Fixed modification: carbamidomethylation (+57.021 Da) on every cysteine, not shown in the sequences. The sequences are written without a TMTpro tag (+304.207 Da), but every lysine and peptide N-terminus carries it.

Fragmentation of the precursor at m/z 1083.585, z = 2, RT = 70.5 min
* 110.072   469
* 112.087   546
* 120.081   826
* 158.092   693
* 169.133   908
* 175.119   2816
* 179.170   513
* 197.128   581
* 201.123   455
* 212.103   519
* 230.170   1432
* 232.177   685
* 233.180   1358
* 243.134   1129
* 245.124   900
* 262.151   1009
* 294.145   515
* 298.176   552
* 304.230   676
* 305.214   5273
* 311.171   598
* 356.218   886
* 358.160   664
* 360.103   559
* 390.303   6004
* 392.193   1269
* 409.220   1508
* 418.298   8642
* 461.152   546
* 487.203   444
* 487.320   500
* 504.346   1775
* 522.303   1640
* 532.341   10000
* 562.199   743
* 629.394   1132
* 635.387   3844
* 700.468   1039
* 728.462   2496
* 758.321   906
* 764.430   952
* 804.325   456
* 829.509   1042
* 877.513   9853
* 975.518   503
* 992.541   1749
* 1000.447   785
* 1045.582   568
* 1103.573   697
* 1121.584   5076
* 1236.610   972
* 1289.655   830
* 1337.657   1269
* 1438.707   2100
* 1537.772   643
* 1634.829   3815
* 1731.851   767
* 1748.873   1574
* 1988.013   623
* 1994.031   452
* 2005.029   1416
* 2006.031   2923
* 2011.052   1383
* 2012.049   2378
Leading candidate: LNPVTTDEDLEIIFSR
Probability: 99%
Formula: C90[13C]7H157N21[15N]2O32
Calculated mass: 2165.1541 Da
Intensity explained: 83%
Backbone bonds with an ion: 15 of 15
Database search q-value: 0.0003
Protein match: Peptidyl-prolyl cis-trans isomerase-like 4 (PPIL4, Q8WUA2)
Protein positions: 247-262
Protein's organism: Homo sapiens
Measured neutral mass: 2165.155 Da
Ion assignments: 112.087 -> imm R-NH3, 120.081 -> imm F, 158.092 -> y1-NH3, 169.133 -> internal PV-CO, 175.119 -> y1, 197.128 -> internal PV, 201.123 -> internal VT, 212.103 -> internal NP, 243.134 -> internal LE, 245.124 -> y2-NH3, 262.151 -> y2, 298.176 -> internal PVT, 305.214 -> whole tag, 311.171 -> internal NPV, 356.218 -> internal LEI, 358.160 -> internal EDL, 360.103 -> internal DED, 390.303 -> a1, 392.193 -> y3-NH3, 409.220 -> y3, 418.298 -> b1, 461.152 -> internal TDED, 487.203 -> internal EDLE, 504.346 -> a2, 522.303 -> y4, 532.341 -> b2, 629.394 -> b3, 635.387 -> y5, 700.468 -> a4, 728.462 -> b4, 764.430 -> y6, 829.509 -> b5, 877.513 -> y7, 975.518 -> y8-NH3, 992.541 -> y8, 1045.582 -> b7, 1103.573 -> y9-H2O, 1121.584 -> y9, 1236.610 -> y10, 1289.655 -> b9, 1337.657 -> y11, 1438.707 -> y12, 1537.772 -> y13, 1634.829 -> y14, 1731.851 -> y15-NH3, 1748.873 -> y15

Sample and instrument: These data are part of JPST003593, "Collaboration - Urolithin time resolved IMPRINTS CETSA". Sample from Homo sapiens. The sample: strain: HEK293; material: cells; fraction: 8. The proteins had been digested by trypsin. Instrument: Q Exactive (fragmentation by HCD).